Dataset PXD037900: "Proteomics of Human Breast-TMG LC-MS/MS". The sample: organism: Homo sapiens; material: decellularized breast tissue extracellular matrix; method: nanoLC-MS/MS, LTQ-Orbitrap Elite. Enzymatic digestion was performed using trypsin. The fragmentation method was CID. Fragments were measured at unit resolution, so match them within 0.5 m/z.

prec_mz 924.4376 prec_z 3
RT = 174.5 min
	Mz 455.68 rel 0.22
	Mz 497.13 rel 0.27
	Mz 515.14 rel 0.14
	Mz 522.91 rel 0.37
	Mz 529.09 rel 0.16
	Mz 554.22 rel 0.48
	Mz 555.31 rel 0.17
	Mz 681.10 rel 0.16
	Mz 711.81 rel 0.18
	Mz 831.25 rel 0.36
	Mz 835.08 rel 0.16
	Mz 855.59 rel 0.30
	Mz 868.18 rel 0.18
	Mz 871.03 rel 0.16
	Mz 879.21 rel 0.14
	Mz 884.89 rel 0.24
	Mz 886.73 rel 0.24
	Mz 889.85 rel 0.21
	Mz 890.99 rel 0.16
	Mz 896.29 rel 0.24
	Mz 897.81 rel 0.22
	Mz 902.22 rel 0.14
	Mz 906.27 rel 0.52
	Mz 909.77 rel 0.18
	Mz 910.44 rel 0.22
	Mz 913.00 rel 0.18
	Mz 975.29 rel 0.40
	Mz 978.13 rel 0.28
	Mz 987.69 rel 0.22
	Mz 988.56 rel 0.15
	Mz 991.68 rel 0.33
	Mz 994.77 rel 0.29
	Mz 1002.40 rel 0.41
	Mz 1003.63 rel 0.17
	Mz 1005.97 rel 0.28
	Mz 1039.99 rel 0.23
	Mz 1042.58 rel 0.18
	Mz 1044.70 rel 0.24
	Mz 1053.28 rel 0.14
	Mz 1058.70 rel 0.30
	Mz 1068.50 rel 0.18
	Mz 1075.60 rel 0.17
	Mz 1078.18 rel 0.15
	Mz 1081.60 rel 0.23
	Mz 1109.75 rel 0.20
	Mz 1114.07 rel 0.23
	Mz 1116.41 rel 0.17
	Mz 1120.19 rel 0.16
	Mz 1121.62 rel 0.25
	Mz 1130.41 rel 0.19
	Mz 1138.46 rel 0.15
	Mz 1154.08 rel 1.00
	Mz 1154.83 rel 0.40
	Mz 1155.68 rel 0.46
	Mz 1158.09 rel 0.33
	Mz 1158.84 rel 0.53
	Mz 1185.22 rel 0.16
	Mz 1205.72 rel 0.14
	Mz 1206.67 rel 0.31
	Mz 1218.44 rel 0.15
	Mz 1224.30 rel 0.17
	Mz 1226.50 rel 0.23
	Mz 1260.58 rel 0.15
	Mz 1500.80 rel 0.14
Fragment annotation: nothing assigned
Matches: unidentified